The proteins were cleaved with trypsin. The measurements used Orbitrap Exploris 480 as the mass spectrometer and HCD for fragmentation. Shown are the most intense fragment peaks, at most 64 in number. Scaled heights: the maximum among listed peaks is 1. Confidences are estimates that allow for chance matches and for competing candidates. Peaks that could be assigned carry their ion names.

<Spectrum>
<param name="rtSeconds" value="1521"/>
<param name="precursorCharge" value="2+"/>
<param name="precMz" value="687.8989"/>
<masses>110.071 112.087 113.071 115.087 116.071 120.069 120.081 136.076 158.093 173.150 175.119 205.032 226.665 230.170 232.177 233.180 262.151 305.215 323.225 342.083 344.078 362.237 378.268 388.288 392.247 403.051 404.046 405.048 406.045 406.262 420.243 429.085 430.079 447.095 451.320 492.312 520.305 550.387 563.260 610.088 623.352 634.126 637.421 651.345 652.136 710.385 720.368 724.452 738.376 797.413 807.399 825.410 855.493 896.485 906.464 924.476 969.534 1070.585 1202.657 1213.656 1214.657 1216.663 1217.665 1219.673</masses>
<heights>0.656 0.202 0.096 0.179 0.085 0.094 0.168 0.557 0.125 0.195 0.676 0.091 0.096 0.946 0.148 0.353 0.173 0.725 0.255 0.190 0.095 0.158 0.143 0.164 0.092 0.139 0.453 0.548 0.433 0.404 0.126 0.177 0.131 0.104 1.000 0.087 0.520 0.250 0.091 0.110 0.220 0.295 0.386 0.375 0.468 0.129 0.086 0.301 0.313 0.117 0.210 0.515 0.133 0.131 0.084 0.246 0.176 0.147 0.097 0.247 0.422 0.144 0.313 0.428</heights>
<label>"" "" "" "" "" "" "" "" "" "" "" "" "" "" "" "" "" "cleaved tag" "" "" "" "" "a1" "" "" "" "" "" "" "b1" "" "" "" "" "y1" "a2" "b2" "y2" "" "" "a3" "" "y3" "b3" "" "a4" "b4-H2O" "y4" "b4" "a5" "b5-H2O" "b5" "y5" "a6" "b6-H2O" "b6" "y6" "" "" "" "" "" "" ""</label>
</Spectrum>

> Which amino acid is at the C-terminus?
That is lysine (K).

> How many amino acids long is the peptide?
7 residues long.

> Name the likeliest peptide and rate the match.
{"[TMTpro]-TNMSSVK[TMTpro]": "99%"}

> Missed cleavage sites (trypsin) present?
None present.